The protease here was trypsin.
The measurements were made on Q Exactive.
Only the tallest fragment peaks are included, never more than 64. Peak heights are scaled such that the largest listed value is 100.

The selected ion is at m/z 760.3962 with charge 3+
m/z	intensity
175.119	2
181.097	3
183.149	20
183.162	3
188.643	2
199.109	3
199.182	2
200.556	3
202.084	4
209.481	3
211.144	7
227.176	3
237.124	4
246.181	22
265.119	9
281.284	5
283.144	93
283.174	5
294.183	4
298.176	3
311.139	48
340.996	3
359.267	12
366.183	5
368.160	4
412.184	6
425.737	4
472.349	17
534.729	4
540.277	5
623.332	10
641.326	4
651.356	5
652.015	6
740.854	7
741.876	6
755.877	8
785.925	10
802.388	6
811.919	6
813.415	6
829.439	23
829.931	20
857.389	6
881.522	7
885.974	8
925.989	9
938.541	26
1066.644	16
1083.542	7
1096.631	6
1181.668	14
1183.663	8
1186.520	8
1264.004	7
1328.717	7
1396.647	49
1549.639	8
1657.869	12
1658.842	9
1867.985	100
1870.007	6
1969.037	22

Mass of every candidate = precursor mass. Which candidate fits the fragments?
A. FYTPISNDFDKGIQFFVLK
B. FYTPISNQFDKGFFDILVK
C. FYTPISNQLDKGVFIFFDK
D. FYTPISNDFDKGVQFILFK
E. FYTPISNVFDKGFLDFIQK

Option B, FYTPISNQFDKGFFDILVK. A count of matched b and y ions gives 9 for A, 16 for B, 9 for C, 9 for D and 8 for E.

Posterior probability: 0.99
Peak annotations: y16 1867.99, a2 283.14, b2 311.14, y8 938.54, y14++ 829.44, y17 1969.04, y2 246.18, PI-CO internal 183.15, y4 472.35, y9 1066.64, y10 1181.67, y3 359.27, y14 1657.87, y13++ 785.93, y16-NH3++ 925.99, YT internal 265.12, y15++ 885.97, y11 1328.72, PI internal 211.14, y7 881.52, b3 412.18, PISNQ internal 540.28, SN internal 202.08, YT-CO internal 237.12, PIS internal 298.18, IL internal 227.18, TP internal 199.11, TP-H2O internal 181.10, IL-CO internal 199.18